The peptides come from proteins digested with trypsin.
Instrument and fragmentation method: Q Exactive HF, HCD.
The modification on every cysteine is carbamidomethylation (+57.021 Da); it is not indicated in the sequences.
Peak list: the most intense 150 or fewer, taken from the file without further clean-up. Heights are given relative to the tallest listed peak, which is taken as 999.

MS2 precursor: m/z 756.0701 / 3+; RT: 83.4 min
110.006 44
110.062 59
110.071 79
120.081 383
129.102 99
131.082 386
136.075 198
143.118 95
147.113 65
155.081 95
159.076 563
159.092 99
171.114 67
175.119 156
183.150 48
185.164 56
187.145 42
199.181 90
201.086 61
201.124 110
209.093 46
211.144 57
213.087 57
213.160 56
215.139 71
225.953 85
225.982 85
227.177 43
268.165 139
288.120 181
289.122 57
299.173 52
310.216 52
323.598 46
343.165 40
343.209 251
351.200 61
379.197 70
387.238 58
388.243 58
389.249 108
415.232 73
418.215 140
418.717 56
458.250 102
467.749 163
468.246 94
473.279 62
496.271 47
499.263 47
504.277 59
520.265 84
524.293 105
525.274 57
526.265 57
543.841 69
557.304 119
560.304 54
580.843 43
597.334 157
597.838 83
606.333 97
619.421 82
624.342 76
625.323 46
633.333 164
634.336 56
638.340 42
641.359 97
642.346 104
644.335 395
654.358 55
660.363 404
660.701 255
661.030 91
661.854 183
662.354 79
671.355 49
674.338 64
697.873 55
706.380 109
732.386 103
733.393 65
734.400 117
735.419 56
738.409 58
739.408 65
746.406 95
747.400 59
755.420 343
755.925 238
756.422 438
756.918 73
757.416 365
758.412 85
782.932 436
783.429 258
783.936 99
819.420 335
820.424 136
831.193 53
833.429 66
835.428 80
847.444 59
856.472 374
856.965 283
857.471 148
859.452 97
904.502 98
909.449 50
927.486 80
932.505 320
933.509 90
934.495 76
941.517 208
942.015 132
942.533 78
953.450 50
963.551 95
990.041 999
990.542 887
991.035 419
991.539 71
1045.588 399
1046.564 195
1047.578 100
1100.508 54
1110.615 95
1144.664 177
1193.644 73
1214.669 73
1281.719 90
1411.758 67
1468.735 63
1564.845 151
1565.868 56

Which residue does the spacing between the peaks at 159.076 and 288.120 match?
A difference of 129.044 is observed; it matches glutamate (E), residue mass 129.043.

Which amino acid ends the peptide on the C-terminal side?
R, arginine.

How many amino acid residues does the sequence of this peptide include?
Residue count: 20.

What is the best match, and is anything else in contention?
SAEPGLFPWHVLLSVEDLTR - high, 99%

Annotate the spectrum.
110.071: Imm-H
120.081: Imm-F
131.082: a2
143.118: int. GL-CO
155.081: int. PG
159.076: b2
159.092: Imm-W
171.114: int. GL
175.119: y1
185.164: int. VL-CO
187.145: int. LT-CO
199.181: int. LL-CO
201.086: int. AE
201.124: int. LS
213.160: int. VL
215.139: int. LT
227.177: int. LL
268.165: int. PGL
288.120: b3
289.122: b3 13C
389.249: y3
415.232: int. PGLF
458.250: y8-NH3(2+)
504.277: y4
520.265: int. PWHV
641.359: y11(2+)
660.363: y17(3+)
660.701: y17(3+) 13C
661.030: y17(3+) 13C2
732.386: y6
733.393: y6 13C
734.400: y12(2+)
782.932: y13(2+)
783.429: y13(2+) 13C
783.936: y13(2+) 13C2
819.420: y7
820.424: y7 13C
847.444: y14-H2O(2+)
856.472: y14(2+)
904.502: y15-NH3(2+)
932.505: y8
933.509: y8 13C
941.517: y16(2+)
942.015: y16(2+) 13C
990.041: y17(2+)
990.542: y17(2+) 13C
991.035: y17(2+) 13C2
991.539: y17(2+) 13C3
1045.588: y9
1144.664: y10
1281.719: y11
1564.845: y13